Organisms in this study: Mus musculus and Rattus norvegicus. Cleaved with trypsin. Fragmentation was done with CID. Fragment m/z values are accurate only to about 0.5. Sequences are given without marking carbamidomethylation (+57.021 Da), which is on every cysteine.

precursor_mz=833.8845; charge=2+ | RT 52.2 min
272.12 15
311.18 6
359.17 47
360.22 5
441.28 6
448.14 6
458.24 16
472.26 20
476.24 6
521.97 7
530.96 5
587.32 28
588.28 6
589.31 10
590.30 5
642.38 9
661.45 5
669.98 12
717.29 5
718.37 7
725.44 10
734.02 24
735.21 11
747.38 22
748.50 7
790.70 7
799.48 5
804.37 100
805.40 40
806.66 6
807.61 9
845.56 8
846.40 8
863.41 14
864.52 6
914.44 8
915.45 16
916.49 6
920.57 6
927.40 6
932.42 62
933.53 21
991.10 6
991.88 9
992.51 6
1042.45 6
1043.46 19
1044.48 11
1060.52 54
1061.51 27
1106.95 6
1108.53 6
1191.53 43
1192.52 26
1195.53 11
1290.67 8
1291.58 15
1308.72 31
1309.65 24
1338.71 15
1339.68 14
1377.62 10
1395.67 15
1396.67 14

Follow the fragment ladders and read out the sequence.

Precursor (2+) at m/z 833.8845: neutral mass 1665.754 Da.

The y-ion series, read from the C-terminus, with a start of 19.018 (water plus a proton):
y2 272.12: +253.10 = tentatively P + R, order unknown
y3 359.17: +87.05 = S
y4 472.26: +113.09 = L/I
y5 587.32: +115.06 = D
y6 747.38: +160.06 = C(+57.02)
y7 804.37: +56.99 = G
y8 932.42: +128.05 = K/Q
y9 1060.52: +128.10 = K/Q
y10 1191.53: +131.01 = M
y11 1338.71: +147.18 = F
Remainder from the last y ion to MH+: 328.05 = an unassigned stretch

b-ion series, N-terminus onward, starting at 1.007 (a proton):
b 476.24: +475.23 = an unassigned stretch
b 863.41: +387.17 = an unassigned stretch
b 920.57: +57.16 = G
b 1195.53: +274.96 = tentatively C(+57.02) + D, or F + K/Q, or K/Q + M(+15.99), order unknown
b 1308.72: +113.19 = L/I
b 1395.67: +86.95 = S
What remains between the final b ion and the whole peptide (MH+, less water)? 253.08 = tentatively P + R, order unknown

Combined: (328.05 Da)FM(K/Q)(K/Q)GCDLS(253.10 Da). These steps give only the mass of each gap. L = Leu or Ile.

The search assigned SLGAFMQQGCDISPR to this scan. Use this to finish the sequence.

The gap of 328.05 is SLGA, calculated 328.175.
The gap of 253.10 is PR, calculated 253.154.
Whole peptide: calculated 1665.760 Da, measured 1665.754.

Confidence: almost certain
Assignments: y2 at 272.12; b4-18 at 311.18; y3 at 359.17; y3+i at 360.22; a5 at 448.14; b5-18 at 458.24; y4 at 472.26; b5 at 476.24; y9^2 at 530.96; y5 at 587.32; y5+i at 588.28; b6-18 at 589.31; y11^2 at 669.98; b7-18 at 717.29; b7-17 at 718.37; y13^2 at 734.02; y6 at 747.38; y6+i at 748.50; y7 at 804.37; y7+i at 805.40; b8 at 863.41; b8+i at 864.52; y8-18 at 914.44; y8-17 at 915.45; y8-17+i at 916.49; b9 at 920.57; y8 at 932.42; y8+i at 933.53; y9-18 at 1042.45; y9-17 at 1043.46; y9-17+i at 1044.48; y9 at 1060.52; y9+i at 1061.51; y10 at 1191.53; y10+i at 1192.52; b11 at 1195.53; b12-17 at 1291.58; b12 at 1308.72; b12+i at 1309.65; y11 at 1338.71; y11+i at 1339.68; b13-18 at 1377.62; b13 at 1395.67; b13+i at 1396.67